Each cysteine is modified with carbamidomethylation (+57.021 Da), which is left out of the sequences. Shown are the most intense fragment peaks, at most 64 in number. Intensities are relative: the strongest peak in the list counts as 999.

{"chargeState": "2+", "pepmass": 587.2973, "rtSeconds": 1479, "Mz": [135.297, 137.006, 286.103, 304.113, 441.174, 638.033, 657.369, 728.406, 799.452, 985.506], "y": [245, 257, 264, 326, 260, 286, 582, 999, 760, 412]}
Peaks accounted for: 657.369 is y7 | 728.406 is y8 | 799.452 is y9 | 985.506 is y11 | 304.113 is b3 | 286.103 is b3-H2O
Proposed sequence: TSDAAAAPATAAR
Est. probability: 90%
Mods: none
Chemical formula: C47H80N16O19
Error: +1.3 ppm
Share of listed intensity explained: 76%
Backbone bonds with an ion: 5 of 12
Source protein: Electron transfer flavoprotein-ubiquinone oxidoreductase (BV898_17126, A0A9X6NEI5)
Observed mass: 1172.580 Da
Order not shown by the fragments: T1-S2, A7-R13

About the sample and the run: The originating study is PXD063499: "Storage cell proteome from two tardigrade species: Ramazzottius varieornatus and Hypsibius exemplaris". Species in the dataset: Ramazzottius varieornatus and Hypsibius exemplaris. The sample: material: storage cells; treatment: starved 48 h. Proteolysis was carried out with trypsin. Instrument: Orbitrap Exploris 480, HCD.